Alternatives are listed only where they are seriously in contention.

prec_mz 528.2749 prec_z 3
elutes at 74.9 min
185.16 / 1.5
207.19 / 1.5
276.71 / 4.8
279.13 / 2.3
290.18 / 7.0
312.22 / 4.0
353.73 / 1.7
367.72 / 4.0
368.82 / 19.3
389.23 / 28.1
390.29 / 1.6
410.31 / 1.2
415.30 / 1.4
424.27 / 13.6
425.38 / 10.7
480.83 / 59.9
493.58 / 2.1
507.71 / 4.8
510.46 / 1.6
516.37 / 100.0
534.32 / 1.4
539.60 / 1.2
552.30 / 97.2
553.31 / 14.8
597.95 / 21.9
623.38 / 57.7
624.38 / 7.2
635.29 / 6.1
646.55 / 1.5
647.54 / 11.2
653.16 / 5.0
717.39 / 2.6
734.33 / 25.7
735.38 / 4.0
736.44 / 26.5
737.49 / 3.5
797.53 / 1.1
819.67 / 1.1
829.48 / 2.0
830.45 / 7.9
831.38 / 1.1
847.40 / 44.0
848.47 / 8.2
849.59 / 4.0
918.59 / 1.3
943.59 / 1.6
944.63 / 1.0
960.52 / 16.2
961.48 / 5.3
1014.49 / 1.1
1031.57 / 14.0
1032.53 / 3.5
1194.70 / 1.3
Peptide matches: {"YDLNEVILAYVDR": "99%"}
Mods: none | Elemental formula: C72H111N17O23 | Monoisotopic mass: 1581.8039 Da | Error: -0.6 ppm
Fragment ions: 290.18 [y2], 389.23 [y3], 552.30 [y4], 276.71 [y4++], 623.38 [y5], 312.22 [y5++], 736.44 [y6], 368.82 [y6++], 653.16 [y11++], 279.13 [b2], 635.29 [b5], 734.33 [b6], 367.72 [b6++], 847.40 [b7], 424.27 [b7++], 960.52 [b8], 480.83 [b8++], 1031.57 [b9], 516.37 [b9++], 1194.70 [b10], 597.95 [b10++], 647.54 [b11++], 717.39 [b6-NH3], 830.45 [b7-NH3], 390.29 [y3 13C], 553.31 [y4 13C], 624.38 [y5 13C], 735.38 [b6 13C], 737.49 [y6 13C], 831.38 [b7-NH3 13C], 848.47 [b7 13C], 961.48 [b8 13C], 1032.53 [b9 13C]

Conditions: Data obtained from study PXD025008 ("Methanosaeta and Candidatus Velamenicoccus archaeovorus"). Metaproteomics of a methanogenic limonene-degrading enrichment culture containing Methanosaeta and the Omnitrophica (OP3) epibiont Candidatus Velamenicoccus archaeovorus, to study its predatory metabolism. Two replicate cultures were split by differential centrifugation into three cell fractions (10kS cells, 100S aggregates, 100S cells), each separated by SDS-PAGE into 10 gel slices. Experimental condition: run type: fraction series; organism: Methanosaeta and Candidatus Velamenicoccus archaeovorus (enrichment culture); material: cells; medium: methanogenic medium with limonene as carbon source; extract: 10 000 S pellet (10kS cells); fraction: gel slice 02. enzyme=trypsin. Acquisition details: instrument LTQ Orbitrap Velos, fragmentation CID. The fragment scans are low resolution (about ±0.5 m/z).